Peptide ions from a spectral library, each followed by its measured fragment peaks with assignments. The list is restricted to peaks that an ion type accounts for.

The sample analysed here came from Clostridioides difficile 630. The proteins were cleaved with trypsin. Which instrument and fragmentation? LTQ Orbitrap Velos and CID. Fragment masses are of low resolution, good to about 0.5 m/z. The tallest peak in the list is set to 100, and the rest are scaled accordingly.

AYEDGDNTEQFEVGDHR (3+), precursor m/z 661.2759
235.2 <4> b2
637.8 <8> y16 3+
651.6 <3> b6
724.1 <5> y12 2+
752.6 <17> y13 2+
801.1 <3> y14-H2O 2+
810.1 <44> y14 2+
865.7 <21> y15-H2O 2+
874.6 <100> y15 2+
956.2 <2> y16 2+
Probability: 0.99

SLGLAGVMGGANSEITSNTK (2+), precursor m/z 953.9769
550.3 <25> y5
580.5 <14> b7-H2O
598.4 <11> b7
663.5 <12> y6
729.4 <16> b8
854.1 <17> y18 2+
879.6 <14> y8
896.5 <12> b11-H2O
914.6 <17> b11
993.6 <29> y9
1064.6 <11> y10
1121.7 <38> y11
1178.7 <99> y12
1179.7 <15> y12 13C
1309.8 <100> y13
1310.9 <17> y13 13C
1339.8 <16> b15-H2O
1357.8 <23> b15
1465.9 <34> y15
1537.0 <10> y16
Probability: 0.99

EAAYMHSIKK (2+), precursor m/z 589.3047
453.8 <2> y7 2+
489.5 <5> y8 2+
525.0 <5> y9 2+
580.5 <100> precursor-H2O 2+
612.4 <4> y5
743.5 <5> y6
744.4 <2> y6 13C
885.5 <3> b8-H2O
903.5 <3> b8
906.7 <2> y7
1013.6 <2> b9-H2O
1014.6 <2> b9-NH3
Probability: 0.99

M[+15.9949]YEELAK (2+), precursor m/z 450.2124
147.2 <9> y1
218.2 <16> y2
283.2 <37> a2
311.2 <21> b2
331.3 <17> y3
441.5 <56> precursor-H2O 2+
460.3 <32> y4
461.3 <6> y4 13C
569.2 <6> b4
589.4 <100> y5
590.4 <26> y5 13C
682.3 <6> b5
752.5 <23> y6
753.4 <17> b6
Probability: 0.99

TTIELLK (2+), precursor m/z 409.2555
130.0 <3> y1-NH3
175.1 <6> a2
203.1 <13> b2
298.1 <2> b3-H2O
373.3 <2> y3
400.3 <100> precursor-H2O 2+
502.4 <5> y4
615.5 <55> y5
616.5 <2> y5 13C
653.5 <2> b6-H2O
716.5 <3> y6
Probability: 0.99